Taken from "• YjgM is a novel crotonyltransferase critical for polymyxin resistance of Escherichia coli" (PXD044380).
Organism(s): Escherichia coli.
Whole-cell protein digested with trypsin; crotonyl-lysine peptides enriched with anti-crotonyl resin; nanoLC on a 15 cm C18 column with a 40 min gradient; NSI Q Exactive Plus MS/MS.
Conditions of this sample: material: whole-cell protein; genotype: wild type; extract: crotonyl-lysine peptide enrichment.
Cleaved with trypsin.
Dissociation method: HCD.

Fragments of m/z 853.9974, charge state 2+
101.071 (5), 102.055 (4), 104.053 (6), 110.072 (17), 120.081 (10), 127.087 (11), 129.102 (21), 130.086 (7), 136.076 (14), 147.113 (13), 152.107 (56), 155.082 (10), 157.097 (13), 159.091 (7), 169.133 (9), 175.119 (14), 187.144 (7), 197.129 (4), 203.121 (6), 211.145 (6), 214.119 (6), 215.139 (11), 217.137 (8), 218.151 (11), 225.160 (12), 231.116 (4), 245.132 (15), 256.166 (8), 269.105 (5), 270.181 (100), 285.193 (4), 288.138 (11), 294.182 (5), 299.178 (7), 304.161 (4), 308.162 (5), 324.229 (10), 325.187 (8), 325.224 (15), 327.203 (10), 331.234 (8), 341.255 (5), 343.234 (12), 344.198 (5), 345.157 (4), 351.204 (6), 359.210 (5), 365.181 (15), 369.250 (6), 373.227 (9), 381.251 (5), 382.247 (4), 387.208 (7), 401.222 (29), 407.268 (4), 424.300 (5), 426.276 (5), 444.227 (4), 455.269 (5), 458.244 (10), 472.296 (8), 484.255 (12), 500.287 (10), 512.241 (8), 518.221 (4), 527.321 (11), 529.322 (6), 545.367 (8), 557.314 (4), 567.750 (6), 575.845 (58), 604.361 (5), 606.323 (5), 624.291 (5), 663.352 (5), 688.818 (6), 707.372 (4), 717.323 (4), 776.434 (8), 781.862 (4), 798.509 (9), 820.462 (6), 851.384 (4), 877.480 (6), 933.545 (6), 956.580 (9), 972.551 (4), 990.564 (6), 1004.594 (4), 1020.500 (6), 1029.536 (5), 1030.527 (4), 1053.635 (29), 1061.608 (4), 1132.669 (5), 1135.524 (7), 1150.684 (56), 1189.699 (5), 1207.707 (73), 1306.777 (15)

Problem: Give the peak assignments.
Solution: y1 +K 147.113, y2 +A 218.151, y3 +L 331.234, y5 +TL 545.367, y7 +GK[Crotonyl] 798.509, y9 +GT 956.580, y10 +P 1053.635, y10++ 527.321, y11 +P 1150.684, y11++ 575.845, y12 +G 1207.707, y12++ 604.361, y13 +V 1306.777, b2 +GV 157.097, b3 +L 270.181, b4 +M 401.222, b5 +V 500.287, b6 +G 557.314, y1-NH3 130.086, y11-H2O 1132.669, y12-H2O 1189.699, a2 129.102, a4 373.227, a5 472.296, internal GP-CO 127.087, internal GP 155.082, internal TL-CO 187.144, internal TL-H2O 197.129, internal MV-CO 203.121, internal TL 215.139, internal LM-CO 217.137, internal MV 231.116, internal LM 245.132, internal MVG 288.138, internal VLM 344.198, internal VGPP 351.204, internal PPGTGK[Crotonyl] 606.323, imm. M 104.053

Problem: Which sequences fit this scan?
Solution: GVLMVGPPGTGK[Crotonyl]TLLAK
ID confidence: 0.99
Could also be: none

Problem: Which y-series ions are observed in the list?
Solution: y1, y2, y3, y5, y7, y9, y10, y11, y12 and y13.